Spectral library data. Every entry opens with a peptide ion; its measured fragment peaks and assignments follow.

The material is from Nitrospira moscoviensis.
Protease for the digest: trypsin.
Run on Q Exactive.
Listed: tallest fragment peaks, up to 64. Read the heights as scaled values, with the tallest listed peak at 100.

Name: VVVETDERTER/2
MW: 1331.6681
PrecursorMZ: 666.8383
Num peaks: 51
112.087 9 imm(R-NH3)
123.324 4
129.102 7
139.455 4
147.112 5
167.055 15
171.148 76 a2
175.118 49 y1
186.815 4
199.143 68 b2
221.082 4
225.043 11
229.117 8 int. VE
239.095 14
265.782 4
281.158 9
285.009 13
298.213 10 b3
299.061 9
301.040 5
304.161 4 y2
311.333 4
341.016 5
345.678 66 y5++
351.356 4
355.068 15
359.027 100
388.249 4
403.190 4 y6++
405.209 11 y3
418.999 4
429.085 5
445.190 6 int. VETD
453.717 18 y7++
509.724 4 y8-NH3++
561.306 7 y4
567.773 19 y9++
617.307 10 y10++
644.825 10
657.830 9 prec-H2O++
658.337 11 prec-NH3++
673.318 9 y5-NH3
690.348 13 y5
889.394 16 y7-NH3
993.419 6
1018.435 16 y8-NH3
1117.515 18 y9-NH3
1118.505 7
1130.560 9 a10
1158.542 13 b10
1176.559 6
Estimated confidence: 0.99